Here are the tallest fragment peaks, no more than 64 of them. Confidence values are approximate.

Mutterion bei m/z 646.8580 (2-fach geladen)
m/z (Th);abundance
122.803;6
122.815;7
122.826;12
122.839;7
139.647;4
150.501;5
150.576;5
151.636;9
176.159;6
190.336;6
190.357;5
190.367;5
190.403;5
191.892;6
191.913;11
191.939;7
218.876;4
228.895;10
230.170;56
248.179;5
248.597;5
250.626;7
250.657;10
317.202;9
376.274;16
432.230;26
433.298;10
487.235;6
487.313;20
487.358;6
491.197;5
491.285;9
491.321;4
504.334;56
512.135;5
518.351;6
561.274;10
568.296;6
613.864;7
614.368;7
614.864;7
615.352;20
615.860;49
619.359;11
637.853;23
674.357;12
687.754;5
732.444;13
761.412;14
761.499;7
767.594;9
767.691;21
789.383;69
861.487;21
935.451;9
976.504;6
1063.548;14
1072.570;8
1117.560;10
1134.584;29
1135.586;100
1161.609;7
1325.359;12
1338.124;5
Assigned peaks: 376.274 (y1), 504.334 (y2), 619.359 (y3), 732.444 (y4), 861.487 (y5), 317.202 (b1), 432.230 (b2), 561.274 (b3), 674.357 (b4), 789.383 (b5), 637.853 (prec-18(2+)), 230.170 (intact tag)
Ranking: {"(tmt)-SDELDQK(tmt)": "secure, 99%"}
Modifications: a TMT 6/10/11-plex tag on the N-terminus and a TMT 6/10/11-plex tag on K7
Chemical formula: C49[13C]8H95N11[15N]2O20
Precursor error: -0.8 ppm
Intensity explained: 36%
Precursor neutral mass: 1291.701 Da

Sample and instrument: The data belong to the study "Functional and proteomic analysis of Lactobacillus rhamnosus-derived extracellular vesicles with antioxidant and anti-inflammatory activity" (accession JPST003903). Sample organism: Lacticaseibacillus rhamnosus. Experimental condition: strain: BS-Pro-8 (KCTC 15876BP); material: bacterial vesicles (extracellular vesicles and cell-derived vesicles, pooled); method: TMT 6-plex, nano-LC C18, Orbitrap Exploris 480; tmt channels: extracellular vesicles and cell-derived vesicles. Digestion: trypsin. Acquired with HCD fragmentation.